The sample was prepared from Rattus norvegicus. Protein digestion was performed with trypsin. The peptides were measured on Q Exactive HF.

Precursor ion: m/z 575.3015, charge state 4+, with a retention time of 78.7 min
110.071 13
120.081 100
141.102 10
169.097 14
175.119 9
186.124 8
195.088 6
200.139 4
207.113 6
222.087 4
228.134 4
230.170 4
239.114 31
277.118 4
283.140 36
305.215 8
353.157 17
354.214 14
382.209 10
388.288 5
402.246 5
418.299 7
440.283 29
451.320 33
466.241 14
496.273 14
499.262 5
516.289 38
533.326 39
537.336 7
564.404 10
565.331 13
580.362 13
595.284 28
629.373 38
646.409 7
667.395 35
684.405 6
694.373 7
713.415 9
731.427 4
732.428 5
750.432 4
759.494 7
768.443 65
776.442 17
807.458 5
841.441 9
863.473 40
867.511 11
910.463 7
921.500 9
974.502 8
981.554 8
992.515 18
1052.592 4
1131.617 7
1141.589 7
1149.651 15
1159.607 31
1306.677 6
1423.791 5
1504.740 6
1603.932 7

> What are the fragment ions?
y1 (175.119), y3 (402.246), y4 (516.289), y5 (629.373), y6 (776.442), y7 (863.473), y8 (992.515), b7 (1159.607), b8 (1306.677), y4-NH3 (499.262), y8-H2O (974.502), b7-H2O (1141.589), b10-H2O (1504.740), a7 (1131.617), imm H (110.071), imm F (120.081), cleaved tag (305.215)

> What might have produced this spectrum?
#1 (tmtpro)-THNLEPYFESFINNLR, 0.99

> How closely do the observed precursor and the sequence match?
Taking 575.3014 as the calculated m/z, the error equals +0.2 ppm.

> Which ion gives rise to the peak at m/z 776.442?
The peak at m/z 776.442 belongs to y6, i.e. the last 6 residues (FINNLR), charge 1+.